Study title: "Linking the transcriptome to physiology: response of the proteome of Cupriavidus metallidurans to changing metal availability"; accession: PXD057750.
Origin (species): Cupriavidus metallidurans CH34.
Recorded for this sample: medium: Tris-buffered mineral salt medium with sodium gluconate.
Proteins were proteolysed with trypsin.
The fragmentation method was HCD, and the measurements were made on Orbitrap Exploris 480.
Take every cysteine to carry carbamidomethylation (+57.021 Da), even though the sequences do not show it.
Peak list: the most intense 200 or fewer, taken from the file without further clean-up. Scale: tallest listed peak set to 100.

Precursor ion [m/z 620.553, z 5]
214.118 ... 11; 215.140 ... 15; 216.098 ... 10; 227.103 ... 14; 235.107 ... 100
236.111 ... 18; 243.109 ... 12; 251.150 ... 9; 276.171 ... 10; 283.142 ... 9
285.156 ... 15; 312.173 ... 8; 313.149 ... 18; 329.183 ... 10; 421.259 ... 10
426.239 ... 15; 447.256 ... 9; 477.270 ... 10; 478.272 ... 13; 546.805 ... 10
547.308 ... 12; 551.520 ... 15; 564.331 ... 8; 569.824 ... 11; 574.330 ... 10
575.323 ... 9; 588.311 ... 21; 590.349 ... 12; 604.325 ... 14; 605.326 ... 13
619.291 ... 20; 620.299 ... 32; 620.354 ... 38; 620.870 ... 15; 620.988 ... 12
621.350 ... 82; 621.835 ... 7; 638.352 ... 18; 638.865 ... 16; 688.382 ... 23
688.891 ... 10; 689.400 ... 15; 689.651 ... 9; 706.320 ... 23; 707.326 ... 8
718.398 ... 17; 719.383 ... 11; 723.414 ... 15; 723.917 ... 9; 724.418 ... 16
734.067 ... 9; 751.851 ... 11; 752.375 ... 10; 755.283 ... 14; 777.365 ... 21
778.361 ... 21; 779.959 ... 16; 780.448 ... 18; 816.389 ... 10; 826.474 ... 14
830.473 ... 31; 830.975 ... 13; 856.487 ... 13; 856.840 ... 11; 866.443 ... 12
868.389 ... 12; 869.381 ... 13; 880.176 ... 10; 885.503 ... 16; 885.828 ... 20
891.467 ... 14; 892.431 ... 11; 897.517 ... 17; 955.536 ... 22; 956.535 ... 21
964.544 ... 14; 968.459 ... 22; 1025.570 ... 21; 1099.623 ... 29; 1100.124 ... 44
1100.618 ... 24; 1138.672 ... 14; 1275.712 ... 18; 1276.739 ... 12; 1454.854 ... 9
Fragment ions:
ion	m/z
y5	477.270
y6 +L	590.349
y8 +HV	826.474
y9 +A	897.517
y10 +Q	1025.570
y11 +L	1138.672
y11²⁺	569.824
y12 +H	1275.712
y12²⁺	638.352
y14²⁺ +AV	723.414
y15²⁺ +L	779.959
y16²⁺ +T	830.473
y21²⁺	1099.623
y25³⁺	856.487
y26³⁺ +S	885.503
y28³⁺ +IP	955.536
b2 +YA	235.107
int. SGA	216.098
int. PSGA	313.149
int. SGAL	329.183
int. VHLQ	478.272
b2+i	236.111
y14²⁺+i	723.917
y14²⁺+2i	724.418
y16²⁺+i	830.975
y21²⁺+i	1100.124
y21²⁺+2i	1100.618
Possible sequences:
  YAIPSGALKPELAQTLAVHLQAHVLATGTK (0.90)
Modified residues: none | Chemical formula: C141H232N38O40 | Calculated mass: 3097.7288 Da | Backbone bonds with an ion: 14 of 29 | Organism: Cupriavidus metallidurans | Order not shown by the fragments: Y1-A2, I3-P4, G6-K9, P10-Q14, A17-V18, H23-V24, A26-K30